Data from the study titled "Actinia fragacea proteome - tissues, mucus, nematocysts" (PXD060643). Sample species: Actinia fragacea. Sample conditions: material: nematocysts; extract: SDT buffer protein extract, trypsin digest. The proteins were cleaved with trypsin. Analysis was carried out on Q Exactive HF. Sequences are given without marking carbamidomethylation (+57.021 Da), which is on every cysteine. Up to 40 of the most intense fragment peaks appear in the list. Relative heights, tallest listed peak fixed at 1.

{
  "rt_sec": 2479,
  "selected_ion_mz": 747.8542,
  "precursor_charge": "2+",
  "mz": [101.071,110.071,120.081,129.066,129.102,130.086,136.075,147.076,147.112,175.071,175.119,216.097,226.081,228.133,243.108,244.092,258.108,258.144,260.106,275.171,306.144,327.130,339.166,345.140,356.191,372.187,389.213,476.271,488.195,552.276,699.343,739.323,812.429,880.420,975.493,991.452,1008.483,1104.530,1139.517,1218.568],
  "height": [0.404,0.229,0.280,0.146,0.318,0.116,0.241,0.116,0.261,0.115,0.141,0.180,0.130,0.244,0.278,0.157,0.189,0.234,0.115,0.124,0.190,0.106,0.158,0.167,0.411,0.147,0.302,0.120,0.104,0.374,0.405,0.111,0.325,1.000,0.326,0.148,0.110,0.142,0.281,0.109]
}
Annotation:
- immonium Q, 101.071
- immonium F, 120.081
- y1-H2O, 129.102
- y1-NH3, 130.086
- y1, 147.112
- b2, 228.133
- y2-H2O, 258.144
- b3-NH3, 339.166
- b3, 356.191
- y4, 476.271
- y7, 880.420
- y8-NH3, 991.452
- y8, 1008.483
- y9, 1139.517
Potential peptides: {"LNQMQPCFTVEK": 0.99}
Calculated monoisotopic mass: 1493.7007 Da
Bonds covered: 6 of 11
From protein: Uncharacterized protein LOC116299476 (LOC116299476, A0A6P8I5Y0)
Location: 54-65
Neutral mass: 1493.694 Da